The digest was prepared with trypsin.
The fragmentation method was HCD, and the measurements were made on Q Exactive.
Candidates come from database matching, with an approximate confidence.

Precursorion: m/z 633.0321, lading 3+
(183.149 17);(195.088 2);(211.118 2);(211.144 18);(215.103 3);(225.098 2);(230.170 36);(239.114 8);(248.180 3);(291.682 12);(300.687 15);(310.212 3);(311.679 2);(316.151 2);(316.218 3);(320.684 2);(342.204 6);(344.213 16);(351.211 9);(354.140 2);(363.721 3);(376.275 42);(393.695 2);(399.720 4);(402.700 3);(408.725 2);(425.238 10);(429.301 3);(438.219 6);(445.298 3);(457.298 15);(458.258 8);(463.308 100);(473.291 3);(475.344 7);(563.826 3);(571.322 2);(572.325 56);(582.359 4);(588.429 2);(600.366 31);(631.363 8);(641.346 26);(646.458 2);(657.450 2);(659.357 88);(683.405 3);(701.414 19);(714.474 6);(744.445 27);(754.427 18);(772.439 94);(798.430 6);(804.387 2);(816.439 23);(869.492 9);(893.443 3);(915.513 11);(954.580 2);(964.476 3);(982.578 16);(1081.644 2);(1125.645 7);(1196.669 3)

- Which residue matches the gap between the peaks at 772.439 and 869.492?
  The residue mass of proline (P) is 97.053, which matches the gap of 97.053.

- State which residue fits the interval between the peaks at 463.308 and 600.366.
  The gap comes to 137.058. The residue that fits is histidine (H), residue mass 137.059.

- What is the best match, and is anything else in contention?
  [TMT6plex]-NLDSLPLVDTHSK[TMT6plex] [99%]

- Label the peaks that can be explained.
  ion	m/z
int. LP-CO	183.149
int. TH-CO	211.118
int. LP	211.144
int. VD	215.103
int. HS	225.098
whole tag	230.170
int. TH	239.114
y3-H2O++	291.682
y3++	300.687
int. PLV	310.212
int. LDS	316.151
a1	316.218
y4-H2O++	342.204
b1	344.213
y4++	351.211
int. DTH	354.140
y1	376.275
y5-H2O++	399.720
y5++	408.725
int. PLVD	425.238
a2	429.301
y2-H2O	445.298
b2	457.298
y6++	458.258
y2	463.308
b3	572.325
y3-H2O	582.359
y3	600.366
a4	631.363
b4-H2O	641.346
b4	659.357
y4-H2O	683.405
y4	701.414
a5	744.445
b5-H2O	754.427
b5	772.439
y5-H2O	798.430
y5	816.439
b6	869.492
y6	915.513
a7	954.580
b7	982.578
b8	1081.644
y8	1125.645
b9	1196.669